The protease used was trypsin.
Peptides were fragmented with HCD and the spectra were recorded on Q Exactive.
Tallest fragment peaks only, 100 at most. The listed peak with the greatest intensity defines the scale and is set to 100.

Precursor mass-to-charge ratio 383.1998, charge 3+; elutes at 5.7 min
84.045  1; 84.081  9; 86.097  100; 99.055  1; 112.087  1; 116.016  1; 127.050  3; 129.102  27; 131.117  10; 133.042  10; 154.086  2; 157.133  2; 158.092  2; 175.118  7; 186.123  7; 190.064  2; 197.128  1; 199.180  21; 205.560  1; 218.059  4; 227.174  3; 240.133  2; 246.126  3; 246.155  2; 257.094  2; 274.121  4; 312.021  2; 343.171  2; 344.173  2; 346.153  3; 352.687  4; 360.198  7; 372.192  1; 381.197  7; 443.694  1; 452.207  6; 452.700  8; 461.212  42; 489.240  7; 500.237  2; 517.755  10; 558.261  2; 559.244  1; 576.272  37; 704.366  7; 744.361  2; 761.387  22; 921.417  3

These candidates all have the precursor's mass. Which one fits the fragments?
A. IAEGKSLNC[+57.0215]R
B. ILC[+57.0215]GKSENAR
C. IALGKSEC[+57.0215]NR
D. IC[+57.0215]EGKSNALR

B; ILC[+57.0215]GKSENAR. Per candidate, the matched b and y ions number 2 for A, 13 for B, 2 for C and 3 for D.

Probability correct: 0.99
Fragment matches:
84.045,imm. E-H2O
84.081,imm. K-NH3
86.097,imm. L/I
112.087,imm. R-NH3
133.042,imm. C(cam)
158.092,y1-NH3+
175.118,y1+
186.123,int. GK
190.064,int. C[+57.0215]G-CO
199.180,a2+
218.059,int. C[+57.0215]G
227.174,b2+
246.126,int. LC[+57.0215]-CO
246.155,y2+
274.121,int. LC[+57.0215]
343.171,y3-NH3+
344.173,y6-NH3++
346.153,int. C[+57.0215]GK
352.687,y6++
360.198,y3+
372.192,y7-H2O++
381.197,y7++
452.207,y8-H2O++
452.700,y8-NH3++
461.212,y8++
489.240,y4+
517.755,y9++
558.261,y5-H2O+
559.244,y5-NH3+
576.272,y5+
704.366,y6+
744.361,y7-NH3+
761.387,y7+
921.417,y8+